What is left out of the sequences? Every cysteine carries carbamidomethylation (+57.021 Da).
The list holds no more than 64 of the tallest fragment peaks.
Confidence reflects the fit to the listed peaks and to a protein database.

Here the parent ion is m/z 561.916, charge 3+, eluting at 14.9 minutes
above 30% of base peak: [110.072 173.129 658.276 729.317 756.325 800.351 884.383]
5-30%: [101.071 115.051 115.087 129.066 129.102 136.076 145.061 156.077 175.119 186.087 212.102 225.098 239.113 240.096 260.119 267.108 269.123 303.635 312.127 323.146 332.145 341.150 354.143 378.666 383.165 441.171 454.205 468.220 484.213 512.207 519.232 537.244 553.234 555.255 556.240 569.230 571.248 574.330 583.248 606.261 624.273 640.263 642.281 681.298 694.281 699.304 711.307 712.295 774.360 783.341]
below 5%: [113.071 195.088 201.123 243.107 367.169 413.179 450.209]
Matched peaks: 101.07 = imm(Q), 110.07 = imm(H), 115.05 = int. GG, 145.06 = int. SG, 186.09 = int. GQ, 225.10 = int. SH, 239.11 = b2, 243.11 = int. GGQ, 267.11 = int. HE, 269.12 = b5-18^2, 312.13 = int. SSH, 341.15 = b7-18^2, 367.17 = b3, 378.67 = b8^2, 383.17 = int. ASSH, 441.17 = int. SSHE, 450.21 = b4-18, 468.22 = b4, 484.21 = y4, 537.24 = b5-18, 553.23 = y5-18, 555.26 = b5, 556.24 = precursor-17^3, 571.25 = y5, 624.27 = b6-18, 640.26 = y6-18, 642.28 = b6, 658.28 = y6, 681.30 = b7-18, 699.30 = b7, 711.31 = y7-18, 729.32 = y7, 756.33 = b8, 800.35 = y8, 884.38 = b9
Plausible peptides:
  HTQTSSGGQAASSHEQA: 99%
Mods: none; Molecular formula: C65H102N24O29; Explained intensity: 69%; Bond coverage: 12 of 16; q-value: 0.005; Observed mass: 1682.726 Da; Cleavage: one end was not made by the enzyme

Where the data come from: Protein cleavage by trypsin. MS/MS acquired on Q Exactive HF.